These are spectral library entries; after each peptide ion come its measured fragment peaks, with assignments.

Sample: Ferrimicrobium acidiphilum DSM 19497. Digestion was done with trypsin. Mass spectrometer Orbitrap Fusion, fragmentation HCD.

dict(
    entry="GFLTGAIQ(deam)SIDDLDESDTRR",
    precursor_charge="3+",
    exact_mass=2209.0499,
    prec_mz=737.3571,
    peaks={
    173.3910: 14,
    177.1016: (12, "a2"),
    187.1447: (1, "internal LT-CO"),
    205.0969: (9, "b2"),
    208.2430: 1,
    215.1385: (3, "internal LT"),
    230.1126: (2, "internal TGA"),
    241.0721: 2,
    273.1599: 2,
    301.2912: 1,
    315.2034: 1,
    318.1805: (6, "b3"),
    374.2085: 1,
    419.2280: (5, "b4"),
    432.2684: (3, "y3"),
    496.2462: (3, "y8 2+"),
    529.2744: (2, "b6-H2O"),
    547.2903: (2, "b6"),
    553.7582: (3, "y9 2+"),
    563.3973: 1,
    634.3259: (2, "y5"),
    663.3273: 6,
    711.3290: (8, "y12 2+"),
    712.3466: 3,
    725.3389: 2,
    731.3532: (18, "prec-H2O 3+"),
    763.3704: (4, "y6"),
    766.8488: (5, "y13-H2O 2+"),
    767.3398: (3, "y13-NH3 2+"),
    775.8497: (22, "y13 2+"),
    832.3923: (29, "y14 2+"),
    867.9113: (14, "y15 2+"),
    896.4218: (77, "y16 2+"),
    896.6252: 2,
    906.0283: 2,
    932.4216: 2,
    937.9379: (5, "y17-H2O 2+"),
    946.9465: (100, "y17 2+"),
    951.9438: 3,
    991.4860: (3, "y8"),
    994.4859: (5, "y18-H2O 2+"),
    1003.4874: (22, "y18 2+"),
    1106.4882: 4,
    1130.4929: 2,
    1244.5549: 2
}
)
Confidence: near certain

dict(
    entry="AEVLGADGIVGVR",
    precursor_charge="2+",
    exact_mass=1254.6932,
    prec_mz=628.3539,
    peaks={
    120.0807: 18,
    132.1024: 4,
    136.0766: 5,
    144.9217: 3,
    149.6000: 3,
    152.7126: 4,
    152.7615: 4,
    155.5355: 4,
    173.0917: (6, "a2"),
    173.1286: 6,
    173.4052: 13,
    192.5149: 4,
    201.0871: (34, "b2"),
    258.1095: 5,
    279.1716: 9,
    290.8276: 5,
    300.1560: (34, "b3"),
    353.1853: 5,
    430.2791: (9, "y4"),
    458.3085: 6,
    478.7816: (9, "y10 2+"),
    488.7268: 7,
    600.3854: (12, "y6"),
    684.3504: 10,
    685.3443: 6,
    715.4109: (22, "y7"),
    786.4501: (18, "y8"),
    843.4714: (100, "y9"),
    847.4039: 10,
    956.5557: (60, "y10"),
    976.4510: 26,
    1027.1881: 6,
    1055.6272: (14, "y11"),
    1123.5029: 8
}
)
Confidence: near certain